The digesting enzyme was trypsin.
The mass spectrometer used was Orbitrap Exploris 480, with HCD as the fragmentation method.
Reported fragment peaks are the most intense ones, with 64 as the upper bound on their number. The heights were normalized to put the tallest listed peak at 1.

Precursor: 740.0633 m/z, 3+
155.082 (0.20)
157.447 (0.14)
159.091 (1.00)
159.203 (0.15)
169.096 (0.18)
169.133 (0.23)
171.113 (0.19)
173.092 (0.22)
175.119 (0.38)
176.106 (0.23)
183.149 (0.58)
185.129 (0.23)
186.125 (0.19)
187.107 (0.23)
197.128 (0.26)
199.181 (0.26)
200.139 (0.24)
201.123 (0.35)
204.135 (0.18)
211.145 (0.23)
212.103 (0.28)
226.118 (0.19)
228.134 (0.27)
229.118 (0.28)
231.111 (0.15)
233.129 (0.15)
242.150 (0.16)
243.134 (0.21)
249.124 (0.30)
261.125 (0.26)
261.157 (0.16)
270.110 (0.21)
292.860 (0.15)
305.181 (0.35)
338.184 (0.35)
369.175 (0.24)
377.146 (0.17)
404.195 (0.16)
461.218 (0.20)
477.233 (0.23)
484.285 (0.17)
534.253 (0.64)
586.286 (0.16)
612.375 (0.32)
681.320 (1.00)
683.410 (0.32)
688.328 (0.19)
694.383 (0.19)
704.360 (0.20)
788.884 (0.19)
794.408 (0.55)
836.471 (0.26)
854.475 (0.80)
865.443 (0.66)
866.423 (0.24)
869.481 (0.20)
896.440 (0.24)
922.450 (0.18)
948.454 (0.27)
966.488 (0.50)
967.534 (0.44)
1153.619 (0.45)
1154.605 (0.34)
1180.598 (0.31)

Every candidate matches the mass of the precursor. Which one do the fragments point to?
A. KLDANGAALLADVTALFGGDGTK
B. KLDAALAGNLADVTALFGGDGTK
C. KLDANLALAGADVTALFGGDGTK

Option B.

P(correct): 0.98
Peak labels:
305.181 y3
477.233 y5
534.253 y6
681.320 y7
794.408 y8
865.443 y9
966.488 y10
1180.598 y12
612.375 b6
683.410 b7
854.475 b9
484.285 b10++
1153.619 b12
836.471 b9-H2O
242.150 int. LAG
377.146 int. FGGD